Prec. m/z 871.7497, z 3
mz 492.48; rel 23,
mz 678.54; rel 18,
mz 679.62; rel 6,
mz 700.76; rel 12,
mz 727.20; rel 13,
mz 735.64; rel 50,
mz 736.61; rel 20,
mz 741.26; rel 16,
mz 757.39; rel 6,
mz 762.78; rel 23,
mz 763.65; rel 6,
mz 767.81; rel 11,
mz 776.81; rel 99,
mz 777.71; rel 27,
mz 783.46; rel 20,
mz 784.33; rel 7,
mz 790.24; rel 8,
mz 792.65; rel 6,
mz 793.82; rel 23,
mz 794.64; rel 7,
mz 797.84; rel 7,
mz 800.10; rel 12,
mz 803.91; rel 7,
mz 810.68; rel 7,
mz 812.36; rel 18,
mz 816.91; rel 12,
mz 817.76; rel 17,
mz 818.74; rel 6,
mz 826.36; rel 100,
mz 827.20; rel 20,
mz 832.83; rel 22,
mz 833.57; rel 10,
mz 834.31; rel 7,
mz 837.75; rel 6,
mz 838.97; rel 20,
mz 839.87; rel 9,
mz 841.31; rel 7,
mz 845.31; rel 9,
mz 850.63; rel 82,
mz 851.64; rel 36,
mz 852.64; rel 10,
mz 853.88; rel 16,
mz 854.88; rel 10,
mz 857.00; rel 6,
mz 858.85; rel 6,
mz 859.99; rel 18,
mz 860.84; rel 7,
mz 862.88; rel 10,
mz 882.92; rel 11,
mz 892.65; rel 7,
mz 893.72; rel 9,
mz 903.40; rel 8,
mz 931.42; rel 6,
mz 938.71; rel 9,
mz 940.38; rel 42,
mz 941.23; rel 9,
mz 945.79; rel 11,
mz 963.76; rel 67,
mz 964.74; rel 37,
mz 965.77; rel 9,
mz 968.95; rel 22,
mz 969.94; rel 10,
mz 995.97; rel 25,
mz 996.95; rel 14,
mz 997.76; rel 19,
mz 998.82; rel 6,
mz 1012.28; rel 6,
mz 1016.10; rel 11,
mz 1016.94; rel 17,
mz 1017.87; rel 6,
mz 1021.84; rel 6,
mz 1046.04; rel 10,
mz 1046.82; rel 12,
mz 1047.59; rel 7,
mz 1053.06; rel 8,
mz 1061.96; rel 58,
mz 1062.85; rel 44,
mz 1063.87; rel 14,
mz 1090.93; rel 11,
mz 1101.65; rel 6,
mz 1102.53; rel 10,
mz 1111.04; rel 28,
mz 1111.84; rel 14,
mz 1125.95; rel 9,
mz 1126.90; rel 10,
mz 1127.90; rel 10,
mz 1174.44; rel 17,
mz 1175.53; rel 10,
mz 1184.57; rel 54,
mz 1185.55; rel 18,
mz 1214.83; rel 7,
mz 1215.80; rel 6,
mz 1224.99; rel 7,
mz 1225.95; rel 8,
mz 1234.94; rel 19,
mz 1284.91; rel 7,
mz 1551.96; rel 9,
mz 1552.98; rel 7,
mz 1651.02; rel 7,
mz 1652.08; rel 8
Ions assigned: 492.48 = y4, 678.54 = y6, 735.64 = y7, 850.63 = y8, 963.76 = y9, 700.76 = y13(2+), 995.97 = y17(2+), 810.68 = b6, 938.71 = b7, 1101.65 = b8, 1214.83 = b9, 1551.96 = b12, 776.81 = b12(2+), 1651.02 = b13, 826.36 = b13(2+), 882.92 = b14(2+), 940.38 = b15(2+), 968.95 = b16(2+), 1061.96 = b18(2+), 833.57 = y8-NH3, 893.72 = y16-H2O(2+), 792.65 = b6-H2O, 767.81 = b12-H2O(2+), 679.62 = y6 M+1, 736.61 = y7 M+1, 851.64 = y8 M+1, 964.74 = y9 M+1, 1215.80 = b9 M+1, 1552.98 = b12 M+1, 1652.08 = b13 M+1
Top hit: VFM(ox)ETWQYLHEAVLDGGEPFTK (high, 99%)
PTMs: oxidation on M3
Error: +0.6 ppm
Intensity explained: 48%
Backbone bonds with an ion: 11 of 21
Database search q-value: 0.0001

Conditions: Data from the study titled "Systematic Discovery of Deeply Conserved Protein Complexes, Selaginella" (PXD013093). The sample analysed here came from Selaginella moellendorffii. Proteins were cut into peptides with trypsin. Which instrument? Orbitrap Fusion Lumos. Fragments were measured at unit resolution, so match them within 0.5 m/z.